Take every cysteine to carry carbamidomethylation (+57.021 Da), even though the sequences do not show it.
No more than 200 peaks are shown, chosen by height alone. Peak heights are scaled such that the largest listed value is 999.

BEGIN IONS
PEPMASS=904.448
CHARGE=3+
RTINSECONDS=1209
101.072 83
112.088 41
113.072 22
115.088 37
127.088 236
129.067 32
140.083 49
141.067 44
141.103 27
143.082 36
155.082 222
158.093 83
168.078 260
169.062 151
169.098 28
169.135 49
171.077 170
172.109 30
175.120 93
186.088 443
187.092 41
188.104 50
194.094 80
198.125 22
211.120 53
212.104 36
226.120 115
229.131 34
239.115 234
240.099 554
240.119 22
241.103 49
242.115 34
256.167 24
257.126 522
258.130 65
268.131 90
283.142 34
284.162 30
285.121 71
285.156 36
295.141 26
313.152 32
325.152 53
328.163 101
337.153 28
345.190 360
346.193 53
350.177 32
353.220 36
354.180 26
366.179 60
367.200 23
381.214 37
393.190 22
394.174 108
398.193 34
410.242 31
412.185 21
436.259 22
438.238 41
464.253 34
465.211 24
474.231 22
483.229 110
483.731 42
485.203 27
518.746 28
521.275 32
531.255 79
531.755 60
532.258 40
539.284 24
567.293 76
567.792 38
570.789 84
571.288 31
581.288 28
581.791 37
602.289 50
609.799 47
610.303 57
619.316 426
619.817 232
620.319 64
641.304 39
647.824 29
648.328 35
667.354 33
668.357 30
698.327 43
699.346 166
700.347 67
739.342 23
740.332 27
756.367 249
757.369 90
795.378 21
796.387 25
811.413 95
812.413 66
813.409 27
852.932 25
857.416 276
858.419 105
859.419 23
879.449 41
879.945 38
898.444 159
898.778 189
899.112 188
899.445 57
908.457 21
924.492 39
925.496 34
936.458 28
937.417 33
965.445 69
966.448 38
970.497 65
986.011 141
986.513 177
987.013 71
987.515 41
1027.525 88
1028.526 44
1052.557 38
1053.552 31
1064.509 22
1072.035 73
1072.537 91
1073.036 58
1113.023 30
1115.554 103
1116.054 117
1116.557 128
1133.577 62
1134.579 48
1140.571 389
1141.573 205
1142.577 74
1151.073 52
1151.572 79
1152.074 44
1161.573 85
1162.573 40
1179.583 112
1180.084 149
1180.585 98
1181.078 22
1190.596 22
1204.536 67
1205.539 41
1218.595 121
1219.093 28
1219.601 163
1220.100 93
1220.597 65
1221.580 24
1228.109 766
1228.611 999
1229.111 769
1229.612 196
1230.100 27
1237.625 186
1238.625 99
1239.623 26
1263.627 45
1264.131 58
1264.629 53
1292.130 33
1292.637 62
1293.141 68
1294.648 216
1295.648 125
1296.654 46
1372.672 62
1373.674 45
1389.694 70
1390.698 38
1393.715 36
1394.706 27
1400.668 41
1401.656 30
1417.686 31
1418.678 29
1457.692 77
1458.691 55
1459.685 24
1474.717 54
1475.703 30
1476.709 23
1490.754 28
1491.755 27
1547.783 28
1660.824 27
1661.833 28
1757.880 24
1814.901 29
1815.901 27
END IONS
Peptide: QGAPGASGDRGPP[+15.9949]GPVGPP[+15.9949]GLTGPAGEP[+15.9949]GR (70%)
Measured neutral mass: 2710.322 Da
Marked peaks: 101.072 (a1) | 112.088 (imm(R-17)) | 127.088 (int(PG-28)) | 129.067 (int(GA)) | 141.103 (int(AP-28)) | 143.082 (int(P[+15.9949]G-28)) | 155.082 (int(PG)) | 158.093 (a2) | 168.078 (b2-18) | 169.062 (b2-17) | 169.098 (int(AP)) | 171.077 (int(P[+15.9949]G)) | 175.120 (y1) | 186.088 (b2) | 187.092 (b2+i) | 226.120 (int(GAP)) | 229.131 (a3) | 239.115 (b3-18) | 240.099 (b3-17) | 240.119 (b3-18+i) | 241.103 (b3-17+i) | 257.126 (b3) | 258.130 (b3+i) | 268.131 (int(GPP[+15.9949])) | 283.142 (int(GAPG)) | 284.162 (int(P[+15.9949]GL)) | 313.152 (int(PGAS)) | 325.152 (int(GPP[+15.9949]G)) | 328.163 (y3-17) | 337.153 (b4-17) | 345.190 (y3) | 346.193 (y3+i) | 350.177 (y7^2) | 354.180 (b4) | 367.200 (int(P[+15.9949]GPV)) | 381.214 (int(PP[+15.9949]GL)) | 393.190 (b5-18) | 394.174 (b5-17) | 464.253 (int(PP[+15.9949]GPV)) | 465.211 (b6-17) | 474.231 (y4) | 485.203 (int(PGASGD)) | 521.275 (int(PP[+15.9949]GPVG)) | 531.255 (y5) | 532.258 (y5+i) | 539.284 (int(PP[+15.9949]GLTG)) | 570.789 (y12^2) | 571.288 (y12^2+i) | 602.289 (y6) | 619.316 (y13^2) | 619.817 (y13^2+i) | 620.319 (y13^2+2i) | 647.824 (y14^2) | 648.328 (y14^2+i) | 699.346 (y7) | 700.347 (y7+i) | 739.342 (y8-17) | 756.367 (y8) | 757.369 (y8+i) | 857.416 (y9) | 858.419 (y9+i) | 859.419 (y9+2i) | 879.449 (y19^2) | 879.945 (y19^2+i) | 898.444 (precursor-18^3) | 898.778 (precursor-18^3+i) | 899.112 (precursor-18^3+2i) | 899.445 (precursor-18^3+3i) | 937.417 (b11-17) | 970.497 (y10) | 986.011 (y21^2) | 986.513 (y21^2+i) | 987.013 (y21^2+2i) | 987.515 (y21^2+3i) | 1027.525 (y11) | 1028.526 (y11+i) | 1072.035 (y23^2) | 1072.537 (y23^2+i) | 1073.036 (y23^2+2i) | 1115.554 (y24^2) | 1116.054 (y24^2+i) | 1116.557 (y24^2+2i) | 1140.571 (y12) | 1141.573 (y12+i) | 1142.577 (y12+2i) | 1151.073 (y25^2) | 1151.572 (y25^2+i) | 1152.074 (y25^2+2i) | 1179.583 (y26^2) | 1180.084 (y26^2+i) | 1180.585 (y26^2+2i) | 1181.078 (y26^2+3i) | 1204.536 (b14-17) | 1205.539 (b14-17+i) | 1228.109 (y27^2) | 1228.611 (y27^2+i) | 1229.111 (y27^2+2i) | 1229.612 (y27^2+3i) | 1237.625 (y13) | 1238.625 (y13+i) | 1239.623 (y13+2i) | 1263.627 (y28^2) | 1264.131 (y28^2+i) | 1264.629 (y28^2+2i) | 1292.130 (y29^2) | 1292.637 (y29^2+i) | 1293.141 (y29^2+2i) | 1294.648 (y14) | 1295.648 (y14+i) | 1296.654 (y14+2i) | 1389.694 (a16) | 1390.698 (a16+i) | 1393.715 (y15) | 1400.668 (b16-17) | 1417.686 (b16) | 1418.678 (b16+i) | 1457.692 (b17-17) | 1458.691 (b17-17+i) | 1459.685 (b17-17+2i) | 1474.717 (b17) | 1547.783 (y17) | 1660.824 (y18) | 1661.833 (y18+i) | 1757.880 (y19) | 1814.901 (y20) | 1815.901 (y20+i)

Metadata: Species sampled: Homo sapiens. Sample details: material: articular cartilage; extract: middle zone. The peptides result from digestion with trypsin. Acquisition was done on Q Exactive.